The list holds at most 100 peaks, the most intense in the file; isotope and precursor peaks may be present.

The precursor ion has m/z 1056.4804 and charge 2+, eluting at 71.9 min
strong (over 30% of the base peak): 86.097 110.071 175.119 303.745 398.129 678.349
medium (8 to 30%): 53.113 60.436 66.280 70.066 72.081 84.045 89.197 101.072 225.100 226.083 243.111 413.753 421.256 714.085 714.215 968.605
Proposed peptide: QNGDADDFDLETIQEVFR
How sure: possible
Precursor neutral mass: 2110.946 Da
Labelled peaks: 72.08 immonium V; 84.05 immonium E-H2O; 86.10 immonium L/I; 101.07 a1; 175.12 y1; 225.10 b2-H2O; 226.08 b2-NH3; 243.11 b2; 398.13 b4-NH3; 421.26 y3; 678.35 y5

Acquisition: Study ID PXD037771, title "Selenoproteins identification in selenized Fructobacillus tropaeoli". Organism of origin: Fructobacillus tropaeoli. Sample conditions: strain: CRL 2034; material: cell-free extract; medium: MRSf; time: 24 h growth; extract: size-exclusion chromatography selenium peak fraction, trypsin digest. The protease here was trypsin. Measured on Q Exactive HF (HCD).